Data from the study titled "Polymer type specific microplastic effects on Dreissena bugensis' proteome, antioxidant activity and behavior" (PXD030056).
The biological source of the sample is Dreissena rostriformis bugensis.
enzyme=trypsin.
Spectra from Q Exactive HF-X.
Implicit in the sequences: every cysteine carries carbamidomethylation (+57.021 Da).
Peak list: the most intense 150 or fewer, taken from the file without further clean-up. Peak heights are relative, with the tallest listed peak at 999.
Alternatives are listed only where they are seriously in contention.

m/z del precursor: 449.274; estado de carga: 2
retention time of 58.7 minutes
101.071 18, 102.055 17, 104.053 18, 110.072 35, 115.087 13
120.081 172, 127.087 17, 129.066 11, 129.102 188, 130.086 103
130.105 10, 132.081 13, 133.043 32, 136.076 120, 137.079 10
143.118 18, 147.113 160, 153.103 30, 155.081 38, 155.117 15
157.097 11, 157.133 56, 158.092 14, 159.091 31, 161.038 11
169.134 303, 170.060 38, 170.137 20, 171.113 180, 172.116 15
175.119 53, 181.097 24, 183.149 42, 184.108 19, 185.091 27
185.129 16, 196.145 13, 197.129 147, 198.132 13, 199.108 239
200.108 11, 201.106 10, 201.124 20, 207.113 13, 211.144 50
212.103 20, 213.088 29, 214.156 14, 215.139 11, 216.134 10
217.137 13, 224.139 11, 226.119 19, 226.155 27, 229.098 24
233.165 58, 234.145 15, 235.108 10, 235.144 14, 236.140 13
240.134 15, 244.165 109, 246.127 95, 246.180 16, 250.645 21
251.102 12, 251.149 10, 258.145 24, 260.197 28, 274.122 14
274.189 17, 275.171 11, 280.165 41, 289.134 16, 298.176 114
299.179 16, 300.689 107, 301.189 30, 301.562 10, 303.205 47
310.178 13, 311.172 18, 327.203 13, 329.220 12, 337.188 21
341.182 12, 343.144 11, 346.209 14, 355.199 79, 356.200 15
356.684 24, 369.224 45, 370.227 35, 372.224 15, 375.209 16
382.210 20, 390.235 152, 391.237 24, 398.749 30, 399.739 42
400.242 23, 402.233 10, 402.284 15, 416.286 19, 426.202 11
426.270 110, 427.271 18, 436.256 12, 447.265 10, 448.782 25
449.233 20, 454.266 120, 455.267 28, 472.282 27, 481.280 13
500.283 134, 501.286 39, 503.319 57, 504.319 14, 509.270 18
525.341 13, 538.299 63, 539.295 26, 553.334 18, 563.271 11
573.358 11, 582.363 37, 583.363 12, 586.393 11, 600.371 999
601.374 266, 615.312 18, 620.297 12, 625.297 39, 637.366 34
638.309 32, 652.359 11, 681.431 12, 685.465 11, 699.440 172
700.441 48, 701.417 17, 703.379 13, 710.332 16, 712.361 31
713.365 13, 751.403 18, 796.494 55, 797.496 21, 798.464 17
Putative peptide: TPVPLSGVK (confidence 0.99)
Calculated mass: 896.5331 Da; Protein match: NodB homology domain-containing protein (DPMN_078222, A0A9D3YNE7); Residues: 311-319; Observed mass: 896.533 Da
Fragment annotation: y1-H2O (129.102), y1-NH3 (130.086), y1-H2O 13C (130.105), y1 (147.113), int. GV (157.097), int. PV-CO (169.134), int. PV-CO 13C (170.137), a2 (171.113), a2 13C (172.116), b2-H2O (181.097), int. PL-CO (183.149), int. PV (197.129), int. PV 13C (198.132), b2 (199.108), int. LS (201.124), int. PL (211.144), int. LSG-H2O (240.134), y2 (246.180), int. LSG (258.145), b3-H2O (280.165), b3 (298.176), b3 13C (299.179), y6++ (300.689), y6++ 13C (301.189), y3 (303.205), int. PLSG (355.199), int. PLSG 13C (356.200), y4-H2O (372.224), y4 (390.235), y4 13C (391.237), y8++ (398.749), int. PLSGV (454.266), int. PLSGV 13C (455.267), y5 (503.319), y5 13C (504.319), y6-H2O (582.363), y6-H2O 13C (583.363), y6 (600.371), y6 13C (601.374), y7-H2O (681.431), y7 (699.440), y7 13C (700.441), y8 (796.494), y8 13C (797.496)